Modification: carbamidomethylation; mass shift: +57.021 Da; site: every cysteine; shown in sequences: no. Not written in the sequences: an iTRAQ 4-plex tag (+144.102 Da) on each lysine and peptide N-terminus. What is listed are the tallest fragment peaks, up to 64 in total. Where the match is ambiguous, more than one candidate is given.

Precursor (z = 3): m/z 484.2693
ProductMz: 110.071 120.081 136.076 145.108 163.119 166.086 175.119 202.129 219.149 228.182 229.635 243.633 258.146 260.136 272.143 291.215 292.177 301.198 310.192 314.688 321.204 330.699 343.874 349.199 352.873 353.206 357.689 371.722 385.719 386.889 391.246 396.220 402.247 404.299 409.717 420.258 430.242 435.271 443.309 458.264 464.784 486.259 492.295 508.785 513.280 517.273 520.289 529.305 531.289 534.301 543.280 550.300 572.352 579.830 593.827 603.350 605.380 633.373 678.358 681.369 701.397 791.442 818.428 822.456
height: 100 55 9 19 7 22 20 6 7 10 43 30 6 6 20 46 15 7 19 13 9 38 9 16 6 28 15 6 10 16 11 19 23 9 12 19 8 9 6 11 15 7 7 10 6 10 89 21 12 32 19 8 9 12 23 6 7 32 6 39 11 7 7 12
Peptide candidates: {"FVEIHFNEK": "99%"}
Chemical formula: C63[13C]6H103N15[15N]2O17 | Monoisotopic mass: 1449.7860 Da | Precursor mass error: +0.1 ppm | Bonds covered: 8 of 8 | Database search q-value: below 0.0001 | Protein match: Unconventional myosin-VI (Myo6, Q64331) | Residues: 209-217 | Organism: Mus musculus | Stretches of unproven order: none
Peak assignments: 110.071 -> imm. H; 120.081 -> imm. F; 145.108 -> whole tag; 291.215 -> y1; 292.177 -> b1; 385.719 -> b5(2+); 391.246 -> b2; 402.247 -> y2-H2O; 409.717 -> y5(2+); 420.258 -> y2; 492.295 -> a3; 517.273 -> y3-NH3; 520.289 -> b3; 534.301 -> y3; 605.380 -> a4; 633.373 -> b4; 681.369 -> y4; 818.428 -> y5

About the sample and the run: Species sampled: Mus musculus. Conditions of this sample: material: sperm; itraq mix: Cmtm4 knockout and wild type. Enzymatic digestion was performed using trypsin. Instrument used: Q Exactive.